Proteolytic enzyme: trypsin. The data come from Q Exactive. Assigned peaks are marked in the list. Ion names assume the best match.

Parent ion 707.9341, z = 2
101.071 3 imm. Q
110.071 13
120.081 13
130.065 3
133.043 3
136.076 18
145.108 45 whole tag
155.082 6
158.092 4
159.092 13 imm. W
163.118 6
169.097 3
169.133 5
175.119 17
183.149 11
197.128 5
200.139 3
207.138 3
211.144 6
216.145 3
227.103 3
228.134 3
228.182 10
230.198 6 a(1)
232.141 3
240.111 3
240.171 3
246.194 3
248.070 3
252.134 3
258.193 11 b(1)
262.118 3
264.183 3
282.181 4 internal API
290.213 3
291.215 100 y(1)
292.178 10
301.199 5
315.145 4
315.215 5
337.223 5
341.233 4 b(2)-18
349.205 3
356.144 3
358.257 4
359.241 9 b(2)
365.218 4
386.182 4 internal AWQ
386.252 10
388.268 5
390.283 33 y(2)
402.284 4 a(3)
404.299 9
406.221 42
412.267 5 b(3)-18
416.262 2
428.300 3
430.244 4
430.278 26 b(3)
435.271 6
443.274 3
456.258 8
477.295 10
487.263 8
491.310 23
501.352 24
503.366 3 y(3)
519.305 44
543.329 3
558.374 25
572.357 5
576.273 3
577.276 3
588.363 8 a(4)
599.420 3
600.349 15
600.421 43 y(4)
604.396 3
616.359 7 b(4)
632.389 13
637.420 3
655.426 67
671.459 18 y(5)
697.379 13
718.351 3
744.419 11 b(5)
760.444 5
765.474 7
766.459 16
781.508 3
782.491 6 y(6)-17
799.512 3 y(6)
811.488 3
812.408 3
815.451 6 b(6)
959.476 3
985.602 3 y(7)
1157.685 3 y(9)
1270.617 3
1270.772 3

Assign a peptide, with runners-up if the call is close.
1. [+144.1021]-ITAWQAPIVK[+144.1021] - high, 99%

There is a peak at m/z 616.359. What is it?
For m/z 616.359, the assignment is b(4): the first 4 residues (ITAW), charge 1+.

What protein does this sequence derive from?
Phosphatidylethanolamine-binding protein 4 (Pebp4, Q9D9G2), residues 93 to 102.

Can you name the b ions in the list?
b1, b2, b3, b4, b5 and b6.